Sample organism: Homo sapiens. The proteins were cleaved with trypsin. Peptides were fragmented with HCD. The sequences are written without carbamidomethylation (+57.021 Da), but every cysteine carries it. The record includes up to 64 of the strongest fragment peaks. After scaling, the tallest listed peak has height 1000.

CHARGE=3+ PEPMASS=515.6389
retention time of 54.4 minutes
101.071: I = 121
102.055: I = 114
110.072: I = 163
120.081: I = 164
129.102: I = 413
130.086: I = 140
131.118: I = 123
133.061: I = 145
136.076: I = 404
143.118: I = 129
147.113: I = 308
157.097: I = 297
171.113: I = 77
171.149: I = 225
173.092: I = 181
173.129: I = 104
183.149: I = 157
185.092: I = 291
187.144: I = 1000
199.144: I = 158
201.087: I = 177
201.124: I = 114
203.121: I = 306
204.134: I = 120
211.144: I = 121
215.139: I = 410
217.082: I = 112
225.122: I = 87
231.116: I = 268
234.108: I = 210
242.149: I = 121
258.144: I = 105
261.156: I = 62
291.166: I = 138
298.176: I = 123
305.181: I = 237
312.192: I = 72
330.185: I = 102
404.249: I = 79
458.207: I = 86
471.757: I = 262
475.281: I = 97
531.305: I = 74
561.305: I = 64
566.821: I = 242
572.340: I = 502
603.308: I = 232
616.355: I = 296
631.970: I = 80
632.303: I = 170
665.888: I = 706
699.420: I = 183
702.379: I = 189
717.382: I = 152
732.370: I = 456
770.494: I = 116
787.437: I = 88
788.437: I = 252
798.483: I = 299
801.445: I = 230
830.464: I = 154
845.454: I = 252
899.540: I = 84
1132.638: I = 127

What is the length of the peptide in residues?
Residues: 14.

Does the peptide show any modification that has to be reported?
No modification to report.

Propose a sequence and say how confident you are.
TIVVAASTRLEKEK (confidence 99%)

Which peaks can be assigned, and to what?
immonium E: 102.055
y1-H2O: 129.102
y1-NH3: 130.086
y1: 147.113
a2: 187.144
b2: 215.139
internal VAA: 242.149
y2-H2O: 258.144
y3: 404.249
y9++: 531.305
y10++: 566.821
y11++: 616.355
y12++: 665.888
b9: 899.540
y10: 1132.638

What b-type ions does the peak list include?
b2 and b9.

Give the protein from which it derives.
FERM, ARHGEF and pleckstrin domain-containing protein 2 (FARP2, O94887), residues 829 to 842.

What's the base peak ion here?
Assignment for m/z 187.144: a2, i.e. the first 2 residues (TI), charge 1+, minus CO.

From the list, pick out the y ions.
y1, y3, y9, y10, y11 and y12.